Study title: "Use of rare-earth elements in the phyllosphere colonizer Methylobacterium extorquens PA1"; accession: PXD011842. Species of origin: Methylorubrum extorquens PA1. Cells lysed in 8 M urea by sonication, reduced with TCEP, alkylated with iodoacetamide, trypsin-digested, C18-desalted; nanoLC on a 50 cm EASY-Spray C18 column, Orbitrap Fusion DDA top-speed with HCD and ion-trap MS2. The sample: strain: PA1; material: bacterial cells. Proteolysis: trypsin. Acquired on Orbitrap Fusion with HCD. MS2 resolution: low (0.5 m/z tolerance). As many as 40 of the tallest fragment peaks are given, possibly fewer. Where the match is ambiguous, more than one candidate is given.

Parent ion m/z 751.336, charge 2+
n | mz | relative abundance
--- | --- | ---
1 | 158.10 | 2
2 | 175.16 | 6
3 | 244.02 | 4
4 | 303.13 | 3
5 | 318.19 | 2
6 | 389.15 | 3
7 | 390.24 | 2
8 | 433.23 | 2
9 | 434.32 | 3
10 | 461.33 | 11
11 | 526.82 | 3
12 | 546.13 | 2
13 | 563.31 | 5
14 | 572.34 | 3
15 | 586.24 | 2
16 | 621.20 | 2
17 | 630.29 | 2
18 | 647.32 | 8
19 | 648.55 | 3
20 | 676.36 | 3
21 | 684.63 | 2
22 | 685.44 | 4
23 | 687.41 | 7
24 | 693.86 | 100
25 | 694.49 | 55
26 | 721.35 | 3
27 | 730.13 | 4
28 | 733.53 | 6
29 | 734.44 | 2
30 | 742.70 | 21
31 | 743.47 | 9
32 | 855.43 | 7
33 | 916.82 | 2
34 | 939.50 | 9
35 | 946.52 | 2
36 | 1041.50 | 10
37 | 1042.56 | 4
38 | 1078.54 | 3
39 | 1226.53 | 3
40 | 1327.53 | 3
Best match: DGAYRYEGEGQTR
Probability correct: 99%
Mods: none
Formula: C62H92N20O24
Calculated monoisotopic mass: 1500.6593 Da
Share of listed intensity explained: 63%
Bond coverage: 7 of 12
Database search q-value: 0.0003
Protein match: Enolase (eno, A9W6G9)
Protein positions: 251-263
Neutral mass: 1500.657 Da
Fragment ions:
* 158.10 = y1-NH3
* 175.16 = y1
* 244.02 = b3
* 389.15 = b4-H2O
* 461.33 = y4
* 546.13 = b5-NH3
* 563.31 = b5
* 572.34 = y5-H2O
* 630.29 = y6-NH3
* 647.32 = y6
* 693.86 = y12++
* 742.70 = precursor-H2O++
* 855.43 = b7
* 939.50 = y8
* 1041.50 = b9
* 1042.56 = b9 isotope
* 1078.54 = y9-NH3
* 1226.53 = b11
* 1327.53 = b12